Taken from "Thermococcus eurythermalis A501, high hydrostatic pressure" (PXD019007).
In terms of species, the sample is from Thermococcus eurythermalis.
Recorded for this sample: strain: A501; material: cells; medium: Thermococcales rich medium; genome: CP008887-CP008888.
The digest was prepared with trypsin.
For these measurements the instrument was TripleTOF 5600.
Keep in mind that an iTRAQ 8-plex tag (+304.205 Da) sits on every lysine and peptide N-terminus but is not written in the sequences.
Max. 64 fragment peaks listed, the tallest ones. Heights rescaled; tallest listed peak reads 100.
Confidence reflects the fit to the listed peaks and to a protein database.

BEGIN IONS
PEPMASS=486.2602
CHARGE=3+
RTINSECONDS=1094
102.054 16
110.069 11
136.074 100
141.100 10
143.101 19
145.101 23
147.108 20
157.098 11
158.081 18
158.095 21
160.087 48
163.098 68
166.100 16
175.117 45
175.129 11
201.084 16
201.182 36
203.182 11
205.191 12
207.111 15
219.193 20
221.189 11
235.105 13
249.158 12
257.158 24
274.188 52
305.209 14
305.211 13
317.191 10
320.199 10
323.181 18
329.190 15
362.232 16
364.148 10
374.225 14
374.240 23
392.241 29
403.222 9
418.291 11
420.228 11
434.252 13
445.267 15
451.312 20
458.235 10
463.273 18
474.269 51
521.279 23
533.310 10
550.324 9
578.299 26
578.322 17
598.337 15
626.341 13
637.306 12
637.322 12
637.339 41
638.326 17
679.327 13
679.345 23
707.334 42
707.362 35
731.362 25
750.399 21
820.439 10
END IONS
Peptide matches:
1) SEGEIYAEVR (confidence 0.90)
Bonds covered: 8 of 9; Protein match: ATPase AAA (TEU_09975, A0A097QW08); Precursor neutral mass: 1455.759 Da
What each peak is:
y1 175.117
y2 274.188
y4 474.269
y5 637.339
y6 750.399
b1 392.241
b2 521.279
b3 578.299
b4 707.362
b5 820.439
y1-17 158.095
y2-17 257.158
a3 550.324
internal YAE 364.148
immonium E 102.054
immonium Y 136.074
cleaved tag 305.211